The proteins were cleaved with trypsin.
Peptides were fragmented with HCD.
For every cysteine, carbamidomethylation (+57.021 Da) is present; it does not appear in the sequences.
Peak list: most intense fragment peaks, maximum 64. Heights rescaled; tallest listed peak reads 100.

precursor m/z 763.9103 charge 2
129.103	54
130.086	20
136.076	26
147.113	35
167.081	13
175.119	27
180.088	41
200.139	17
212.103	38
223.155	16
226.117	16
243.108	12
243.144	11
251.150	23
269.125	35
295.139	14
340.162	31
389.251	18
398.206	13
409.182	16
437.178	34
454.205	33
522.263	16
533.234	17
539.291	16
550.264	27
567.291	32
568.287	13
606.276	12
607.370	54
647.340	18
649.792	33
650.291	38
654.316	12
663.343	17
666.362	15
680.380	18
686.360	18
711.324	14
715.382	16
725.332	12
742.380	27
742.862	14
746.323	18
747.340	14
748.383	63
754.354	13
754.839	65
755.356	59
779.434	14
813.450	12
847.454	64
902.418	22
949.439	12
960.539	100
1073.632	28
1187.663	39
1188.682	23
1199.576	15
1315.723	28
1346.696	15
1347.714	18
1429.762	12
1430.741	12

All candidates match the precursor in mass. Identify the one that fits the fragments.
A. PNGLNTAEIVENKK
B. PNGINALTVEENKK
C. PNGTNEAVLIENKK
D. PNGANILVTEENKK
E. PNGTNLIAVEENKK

Result: D, PNGANILVTEENKK.

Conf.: 0.99
Peak labels:
ion	m/z
y1-H2O	129.103
y1-NH3	130.086
y1	147.113
b2	212.103
internal-NGA	243.108
internal-NK	243.144
b3	269.125
b4	340.162
y3	389.251
b5-NH3	437.178
b5	454.205
a6	539.291
b6-NH3	550.264
b6	567.291
y5	647.340
b7-NH3	663.343
b7	680.380
y13^2+	715.382
y6	748.383
b8	779.434
y7	847.454
y8	960.539
y9	1073.632
y10	1187.663
y12	1315.723
y13	1429.762